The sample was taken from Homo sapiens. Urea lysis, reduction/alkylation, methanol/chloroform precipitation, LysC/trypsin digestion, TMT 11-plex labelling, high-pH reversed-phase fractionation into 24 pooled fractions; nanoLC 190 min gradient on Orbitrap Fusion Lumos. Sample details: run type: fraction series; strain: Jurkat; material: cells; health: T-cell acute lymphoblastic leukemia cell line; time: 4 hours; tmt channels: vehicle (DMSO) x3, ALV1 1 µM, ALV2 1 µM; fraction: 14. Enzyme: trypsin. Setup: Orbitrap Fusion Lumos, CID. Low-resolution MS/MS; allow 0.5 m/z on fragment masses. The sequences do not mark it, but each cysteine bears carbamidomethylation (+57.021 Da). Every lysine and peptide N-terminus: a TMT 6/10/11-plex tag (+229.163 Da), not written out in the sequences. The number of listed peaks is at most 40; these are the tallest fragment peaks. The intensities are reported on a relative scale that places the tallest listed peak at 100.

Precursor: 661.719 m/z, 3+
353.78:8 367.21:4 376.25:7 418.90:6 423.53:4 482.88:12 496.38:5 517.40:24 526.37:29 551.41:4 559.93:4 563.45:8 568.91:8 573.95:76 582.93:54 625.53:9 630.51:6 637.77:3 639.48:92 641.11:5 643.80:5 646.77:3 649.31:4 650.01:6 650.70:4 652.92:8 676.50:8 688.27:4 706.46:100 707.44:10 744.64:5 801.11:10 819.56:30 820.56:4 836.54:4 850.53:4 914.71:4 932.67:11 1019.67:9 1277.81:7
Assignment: HPVLCQSLLPILVQH (confidence 99%)
Monoisotopic mass: 1982.1338 Da | Share of listed intensity explained: 87% | Taxon: Homo sapiens | Cleavage: one end was not made by the enzyme | Residues the ladder does not order: P2-V3, P10-I11
Fragment assignments:
496.38  y4
706.46  y6
353.78  y6++
819.56  y7
932.67  y8
1019.67  y9
367.21  b1
563.45  b3
676.50  b4
836.54  b5
418.90  b5++
482.88  b6++
526.37  b7++
582.93  b8++
1277.81  b9
639.48  b9++
744.64  b11++
801.11  b12++
850.53  b13++
914.71  b14++
517.40  b7-H2O++
573.95  b8-H2O++
630.51  b9-H2O++
707.44  y6 M+1
820.56  y7 M+1